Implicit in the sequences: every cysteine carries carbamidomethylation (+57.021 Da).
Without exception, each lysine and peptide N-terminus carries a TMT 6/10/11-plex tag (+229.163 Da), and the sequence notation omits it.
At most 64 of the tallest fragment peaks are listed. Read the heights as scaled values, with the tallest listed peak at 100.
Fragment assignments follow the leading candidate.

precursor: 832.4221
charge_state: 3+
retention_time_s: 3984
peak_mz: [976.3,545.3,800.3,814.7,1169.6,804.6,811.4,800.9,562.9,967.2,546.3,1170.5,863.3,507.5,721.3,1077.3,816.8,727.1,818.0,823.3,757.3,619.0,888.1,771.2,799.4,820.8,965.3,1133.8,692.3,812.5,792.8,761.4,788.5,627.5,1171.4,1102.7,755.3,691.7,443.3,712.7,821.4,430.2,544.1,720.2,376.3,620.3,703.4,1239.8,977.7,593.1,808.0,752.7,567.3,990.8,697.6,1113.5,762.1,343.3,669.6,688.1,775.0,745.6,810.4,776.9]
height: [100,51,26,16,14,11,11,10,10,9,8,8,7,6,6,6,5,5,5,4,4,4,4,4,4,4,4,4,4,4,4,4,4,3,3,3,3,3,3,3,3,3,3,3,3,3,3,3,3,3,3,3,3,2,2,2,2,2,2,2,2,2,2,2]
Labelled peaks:
| m/z | ion |
|---|---|
| 376.3 | y1 |
| 620.3 | y3 |
| 721.3 | y4 |
| 976.3 | y15++ |
| 343.3 | b1 |
| 430.2 | b2 |
| 545.3 | b3 |
| 771.2 | b5 |
| 1113.5 | b9 |
| 800.3 | a6 |
| 546.3 | b3 isotope |
Leading candidate: LSDPEGGVEEEPFHTIMK with a sodium ion in place of a proton (+21.982 Da); the site is not settled (confidence 90%)
Protein: Condensin complex subunit 1 (Ncapd2, Q8K2Z4); Position in protein: 1164-1181; Organism: Mus musculus

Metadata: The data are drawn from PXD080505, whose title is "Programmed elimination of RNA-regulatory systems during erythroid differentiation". Organisms in this study: Homo sapiens and Mus musculus. Sample conditions: material: sorted blood reticulocytes; method: TMT multiplexed, SPS-MS3 with FAIMS; fraction: BPRP fraction 11. Proteins were proteolysed with trypsin. Fragmentation used: CID. MS2 resolution: low (0.5 m/z tolerance).